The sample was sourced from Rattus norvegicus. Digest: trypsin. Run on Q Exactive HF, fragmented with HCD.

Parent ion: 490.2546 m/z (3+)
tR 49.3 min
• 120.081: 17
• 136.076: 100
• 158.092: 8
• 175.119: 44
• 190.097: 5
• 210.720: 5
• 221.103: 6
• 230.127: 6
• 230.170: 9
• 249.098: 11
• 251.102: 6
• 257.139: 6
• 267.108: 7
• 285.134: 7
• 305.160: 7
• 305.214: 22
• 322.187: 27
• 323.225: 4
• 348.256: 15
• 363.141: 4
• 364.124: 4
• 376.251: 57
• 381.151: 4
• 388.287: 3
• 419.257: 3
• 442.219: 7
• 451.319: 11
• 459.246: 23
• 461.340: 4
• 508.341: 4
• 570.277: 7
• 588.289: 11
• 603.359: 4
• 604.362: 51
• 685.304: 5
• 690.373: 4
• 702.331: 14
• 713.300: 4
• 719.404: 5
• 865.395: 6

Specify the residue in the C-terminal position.
The residue is arginine (R).

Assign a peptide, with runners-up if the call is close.
[+304.2071]-ALDYNEHFR
Posterior probability: 0.99

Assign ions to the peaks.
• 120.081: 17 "immonium F"
• 136.076: 100 "immonium Y"
• 158.092: 8 "y1-NH3"
• 175.119: 44 "y1"
• 190.097: 5 "?"
• 210.720: 5 "?"
• 221.103: 6 "?"
• 230.127: 6 "y3²⁺"
• 230.170: 9 "?"
• 249.098: 11 "internal-EH-H2O"
• 251.102: 6 "?"
• 257.139: 6 "internal-HF-CO"
• 267.108: 7 "internal-EH"
• 285.134: 7 "internal-HF"
• 305.160: 7 "y2-NH3"
• 305.214: 22 "tag ion"
• 322.187: 27 "y2"
• 323.225: 4 "?"
• 348.256: 15 "a1"
• 363.141: 4 "internal-NEH-H2O"
• 364.124: 4 "?"
• 376.251: 57 "b1"
• 381.151: 4 "internal-NEH"
• 388.287: 3 "?"
• 419.257: 3 "?"
• 442.219: 7 "y3-NH3"
• 451.319: 11 "?"
• 459.246: 23 "y3"
• 461.340: 4 "a2"
• 508.341: 4 "?"
• 570.277: 7 "y4-H2O"
• 588.289: 11 "y4"
• 603.359: 4 "?"
• 604.362: 51 "b3"
• 685.304: 5 "y5-NH3"
• 690.373: 4 "?"
• 702.331: 14 "y5"
• 713.300: 4 "?"
• 719.404: 5 "?"
• 865.395: 6 "y6"

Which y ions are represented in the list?
y1, y2, y3, y4, y5 and y6.

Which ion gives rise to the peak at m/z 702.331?
The peak at m/z 702.331 is the ion y5, which here means the last 5 residues (NEHFR), charge 1+.

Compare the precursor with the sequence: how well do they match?
Against the calculated m/z of 490.2550, the error is -0.8 ppm.